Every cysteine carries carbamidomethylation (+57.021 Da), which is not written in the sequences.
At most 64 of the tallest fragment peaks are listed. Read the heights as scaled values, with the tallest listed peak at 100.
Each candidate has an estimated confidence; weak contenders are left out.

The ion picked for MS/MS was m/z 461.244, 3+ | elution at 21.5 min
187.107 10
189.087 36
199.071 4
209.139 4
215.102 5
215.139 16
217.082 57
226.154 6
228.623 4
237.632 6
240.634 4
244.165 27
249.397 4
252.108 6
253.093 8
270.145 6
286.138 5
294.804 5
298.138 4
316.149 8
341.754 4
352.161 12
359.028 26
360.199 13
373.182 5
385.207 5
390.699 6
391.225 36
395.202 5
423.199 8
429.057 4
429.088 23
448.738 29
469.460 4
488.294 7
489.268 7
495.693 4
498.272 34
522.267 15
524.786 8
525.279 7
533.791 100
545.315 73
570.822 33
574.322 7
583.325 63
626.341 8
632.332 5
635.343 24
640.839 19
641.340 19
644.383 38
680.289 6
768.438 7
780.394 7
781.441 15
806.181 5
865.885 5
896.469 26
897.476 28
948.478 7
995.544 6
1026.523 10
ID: TDVAVDHVGKGQR
Match probability: 99%
Modified residues: none
Calculated monoisotopic mass: 1380.7110 Da
Intensity explained: 70%
Bonds covered: 10 of 12
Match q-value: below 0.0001
From protein: t-SNARE coiled-coil homology domain-containing protein (CTHT_0060980, G0SF67)
Residues: 370-382
Protein's organism: Chaetomium thermophilum
Observed mass: 1380.710 Da
Peak labels: 187.11 [int DV-CO]; 189.09 [a2]; 199.07 [b2-H2O]; 215.10 [int DV]; 217.08 [b2]; 253.09 [int DH]; 286.14 [int DVA]; 298.14 [b3-H2O]; 316.15 [b3]; 352.16 [int VDH]; 360.20 [y3]; 385.21 [int DVAV]; 391.23 [y7++]; 423.20 [int AVDH]; 448.74 [y8++]; 488.29 [y4]; 489.27 [y9-H2O++]; 498.27 [y9++]; 524.79 [y10-H2O++]; 525.28 [y10-NH3++]; 533.79 [y10++]; 545.32 [y5]; 574.32 [y11-H2O++]; 583.33 [y11++]; 640.84 [y12++]; 641.34 [y12++ isotope]; 644.38 [y6]; 781.44 [y7]; 896.47 [y8]; 897.48 [y8 isotope]; 995.54 [y9]

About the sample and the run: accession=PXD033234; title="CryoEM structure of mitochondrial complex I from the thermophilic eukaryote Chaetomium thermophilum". Species: Thermochaetoides thermophila. Mitochondrial complex I was purified from the thermophilic fungus Chaetomium thermophilum for a cryo-EM structure study. A single proteomic run checks the protein composition of the purified complex. Conditions of this sample: material: purified mitochondrial complex I. The enzyme used for digestion was trypsin. Instrument used: Orbitrap Fusion Lumos. Fragmentation used: HCD.